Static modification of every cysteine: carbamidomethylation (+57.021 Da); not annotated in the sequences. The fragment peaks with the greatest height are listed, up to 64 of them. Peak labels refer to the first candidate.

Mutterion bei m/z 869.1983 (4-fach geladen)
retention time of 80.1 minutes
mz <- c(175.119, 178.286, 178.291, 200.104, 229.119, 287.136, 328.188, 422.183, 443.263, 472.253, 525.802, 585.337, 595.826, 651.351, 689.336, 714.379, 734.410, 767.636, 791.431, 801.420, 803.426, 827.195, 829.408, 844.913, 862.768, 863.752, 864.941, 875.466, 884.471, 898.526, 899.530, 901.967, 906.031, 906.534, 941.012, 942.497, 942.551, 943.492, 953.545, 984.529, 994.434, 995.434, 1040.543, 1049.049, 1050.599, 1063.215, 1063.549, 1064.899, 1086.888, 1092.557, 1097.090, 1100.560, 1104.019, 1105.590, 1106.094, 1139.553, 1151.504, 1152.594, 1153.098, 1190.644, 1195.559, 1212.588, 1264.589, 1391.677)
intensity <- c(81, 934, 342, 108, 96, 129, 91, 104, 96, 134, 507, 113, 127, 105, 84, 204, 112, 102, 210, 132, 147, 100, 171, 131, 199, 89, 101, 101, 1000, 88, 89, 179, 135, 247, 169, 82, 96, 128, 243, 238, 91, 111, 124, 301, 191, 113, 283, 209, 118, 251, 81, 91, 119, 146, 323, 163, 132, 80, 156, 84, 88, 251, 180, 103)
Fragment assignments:
175.12  y(1) +R
472.25  y(4) +PAE
585.34  y(5) +L
953.55  y(9)
1050.60  y(10) +P
525.80  y(10)++
734.41  y(13)++ +NRF
791.43  y(14)++ +N
884.47  y(15)++ +W
941.01  y(16)++ +I
984.53  y(17)++ +S
1049.05  y(18)++ +E
1105.59  y(19)++ +I
1063.22  y(28)+++
200.10  b(2) +AQ
287.14  b(3) +S
1151.50  b(11)
1264.59  b(12) +I
1212.59  b(21)++
875.47  y(15)-H2O++
1040.54  y(18)-NH3++
864.94  precursor-NH3++++
1063.55  y(28)+++ isotope
1106.09  y(19)++ isotope
Interpretation: AQSPAGFAEEYIIESIWNNRFPPGTILPAER [0.99]
Formula: C159H237N41O47
Error: +6.5 ppm
Explained intensity: 47%
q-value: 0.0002
Source protein: Fatty acid metabolism regulator protein (fadR, P0A8V8)
Protein positions: 5-35
Residues whose order the peaks leave open: A1-Q2, P4-Y11, N19-F21, P23-I26, P28-E30

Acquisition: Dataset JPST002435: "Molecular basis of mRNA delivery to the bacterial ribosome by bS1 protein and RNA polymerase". The sample was prepared from Escherichia coli. Conditions of this sample: fraction: peptide SEC fraction 6. Cleaved with trypsin. Setup: Orbitrap Fusion Lumos, HCD.